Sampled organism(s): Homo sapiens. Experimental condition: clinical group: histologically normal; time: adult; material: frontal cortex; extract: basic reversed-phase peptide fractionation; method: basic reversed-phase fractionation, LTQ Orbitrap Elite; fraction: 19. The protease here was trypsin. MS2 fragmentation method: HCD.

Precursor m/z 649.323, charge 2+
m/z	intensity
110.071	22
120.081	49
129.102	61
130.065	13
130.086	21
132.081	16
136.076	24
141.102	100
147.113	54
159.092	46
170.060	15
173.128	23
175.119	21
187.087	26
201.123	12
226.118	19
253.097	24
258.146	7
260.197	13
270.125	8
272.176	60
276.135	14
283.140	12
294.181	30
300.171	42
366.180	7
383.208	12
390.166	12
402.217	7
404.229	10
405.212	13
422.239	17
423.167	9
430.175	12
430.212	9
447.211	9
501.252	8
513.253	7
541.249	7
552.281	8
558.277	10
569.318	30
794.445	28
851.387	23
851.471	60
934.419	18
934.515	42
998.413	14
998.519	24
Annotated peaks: y1-H2O (129.102), a2 (272.176), y1 (147.113), immonium F (120.081), immonium W (159.092), b2 (300.171), y2 (294.181), y1-NH3 (130.086), y3 (422.239), y3-NH3 (405.212), int(M(ox)GPQ) (430.175), int(GPQ) (283.140), b3-CH4SO (383.208), y3-H2O (404.229), int(GPQF) (430.212), b3 (447.211), y4-NH3 (552.281)
ID: LWM(ox)GPQFQFK
Confidence: very strong
PTMs: oxidation on M3
Calculated monoisotopic mass: 1296.6325 Da
Matched intensity: 41%
Source protein: BCAS3 microtubule associated cell migration factor (BCAS3, Q9H6U6)
Location: 738-747